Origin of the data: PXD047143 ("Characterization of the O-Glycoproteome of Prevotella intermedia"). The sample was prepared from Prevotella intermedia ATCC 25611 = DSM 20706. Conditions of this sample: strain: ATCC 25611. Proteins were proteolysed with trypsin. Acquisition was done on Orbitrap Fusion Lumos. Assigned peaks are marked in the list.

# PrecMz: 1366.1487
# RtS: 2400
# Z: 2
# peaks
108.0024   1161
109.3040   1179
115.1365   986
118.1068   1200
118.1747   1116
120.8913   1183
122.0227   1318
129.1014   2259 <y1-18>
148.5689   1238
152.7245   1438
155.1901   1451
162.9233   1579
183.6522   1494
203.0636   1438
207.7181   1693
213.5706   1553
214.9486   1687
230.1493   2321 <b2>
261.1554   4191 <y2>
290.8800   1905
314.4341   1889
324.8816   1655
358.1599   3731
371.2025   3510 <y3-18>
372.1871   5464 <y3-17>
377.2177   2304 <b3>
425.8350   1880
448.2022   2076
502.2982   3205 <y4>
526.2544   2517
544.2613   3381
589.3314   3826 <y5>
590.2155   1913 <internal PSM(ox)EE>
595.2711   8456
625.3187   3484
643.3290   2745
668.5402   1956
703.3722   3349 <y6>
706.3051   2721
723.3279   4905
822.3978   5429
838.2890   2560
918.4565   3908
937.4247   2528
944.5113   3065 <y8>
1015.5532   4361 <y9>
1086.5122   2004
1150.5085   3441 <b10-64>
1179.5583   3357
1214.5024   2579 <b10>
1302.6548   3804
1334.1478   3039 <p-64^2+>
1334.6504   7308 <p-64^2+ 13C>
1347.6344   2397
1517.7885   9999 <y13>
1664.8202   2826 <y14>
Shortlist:
1) TKFPSM(ox)EETM(ox)PEIYAQLNSIQNK: 90%
Molecular formula: C118H187N29O41S2
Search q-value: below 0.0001
From protein: Pyruvate, phosphate dikinase (CTI16_04535, A0AAJ3RKD1)
Location: 323-345
Observed mass: 2730.283 Da
Stretches of unproven order: T1-K2, P4-T9, P11-Y14, Q16-L17, I20-Q21, N22-K23